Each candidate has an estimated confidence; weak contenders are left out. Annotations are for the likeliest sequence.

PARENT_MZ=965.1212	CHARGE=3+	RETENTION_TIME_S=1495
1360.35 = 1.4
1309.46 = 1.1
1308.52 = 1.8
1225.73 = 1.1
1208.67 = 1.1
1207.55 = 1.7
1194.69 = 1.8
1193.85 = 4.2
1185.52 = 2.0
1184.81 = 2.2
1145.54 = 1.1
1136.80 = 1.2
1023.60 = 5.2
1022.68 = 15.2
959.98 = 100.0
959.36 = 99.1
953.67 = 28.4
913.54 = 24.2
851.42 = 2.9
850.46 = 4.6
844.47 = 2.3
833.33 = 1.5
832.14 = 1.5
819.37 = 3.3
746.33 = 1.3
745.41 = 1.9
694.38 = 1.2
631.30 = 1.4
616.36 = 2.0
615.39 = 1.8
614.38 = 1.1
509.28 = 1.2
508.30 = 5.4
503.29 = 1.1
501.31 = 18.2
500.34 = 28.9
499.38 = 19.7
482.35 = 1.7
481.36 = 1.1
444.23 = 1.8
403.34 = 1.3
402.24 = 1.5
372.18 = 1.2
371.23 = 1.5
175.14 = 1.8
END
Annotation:
y3 +FWR	508.30
y6 +RAD	850.46
b19++	1022.68
b22++ +RAD	1193.85
b22-H2O++	1184.81
p-H2O+++	959.36
y3 isotope	509.28
y6 isotope	851.42
Shortlist:
* SRAEQMASVQNAQRENAGDRADFWR | high, 90%
PTMs: none | Mass error: -0.6 ppm | Intensity explained: 33% | Bonds covered: 2 of 24 | From protein: Tight junction protein 2 (Tjp2, Q9Z0U1) | Residues: 643-667 | Species: Mus musculus

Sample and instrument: The sample was sourced from Mus musculus. The study examines the order of chromatin and transcription changes during X chromosome loss of activity, induced by doxycycline-driven Xist expression in female mouse embryonic stem cells. To find HDAC3 interaction partners, anti-FLAG immunoprecipitations from endogenously 3xFLAG-tagged HDAC3 cells were compared with untagged parental cells by label-free mass spectrometry, in five replicates each. The protease here was trypsin. How were the spectra acquired? On Orbitrap Fusion, using HCD. Expect fragment mass errors of up to 0.5 m/z.